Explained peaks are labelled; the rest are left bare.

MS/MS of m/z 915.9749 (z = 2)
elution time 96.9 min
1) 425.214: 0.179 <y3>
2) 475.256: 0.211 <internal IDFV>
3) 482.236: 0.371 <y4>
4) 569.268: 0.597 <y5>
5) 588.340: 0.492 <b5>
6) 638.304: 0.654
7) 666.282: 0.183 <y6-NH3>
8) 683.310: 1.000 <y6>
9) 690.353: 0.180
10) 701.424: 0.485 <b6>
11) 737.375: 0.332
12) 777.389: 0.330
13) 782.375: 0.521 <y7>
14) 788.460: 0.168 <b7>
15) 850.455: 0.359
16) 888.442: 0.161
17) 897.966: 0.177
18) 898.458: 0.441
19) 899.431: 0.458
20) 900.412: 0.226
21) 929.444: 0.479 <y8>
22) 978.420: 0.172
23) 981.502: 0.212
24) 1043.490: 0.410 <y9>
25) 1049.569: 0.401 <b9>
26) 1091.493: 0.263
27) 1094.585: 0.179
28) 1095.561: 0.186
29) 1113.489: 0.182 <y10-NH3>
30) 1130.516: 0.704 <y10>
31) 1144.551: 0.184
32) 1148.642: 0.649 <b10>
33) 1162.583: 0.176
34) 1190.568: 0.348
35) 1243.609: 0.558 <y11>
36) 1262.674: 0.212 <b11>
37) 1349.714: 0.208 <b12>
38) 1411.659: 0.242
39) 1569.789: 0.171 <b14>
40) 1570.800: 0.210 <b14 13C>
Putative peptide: IIDFVLSNFVNSGYSR, probability 99%
Backbone bonds with an ion: 10 of 15; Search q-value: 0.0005; Neutral mass: 1829.935 Da; Order not fixed by the main ion series: I1-V5, S15-R16

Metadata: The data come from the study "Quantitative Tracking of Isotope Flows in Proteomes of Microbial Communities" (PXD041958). Conditions of this sample: organism: acid mine drainage microbial community; material: biofilm; time: time point 0; setting: laboratory bioreactor, 40 °C, aerobic. Enzyme used for proteolysis: trypsin. The spectra come from LTQ Orbitrap Velos, and fragmentation was by CID.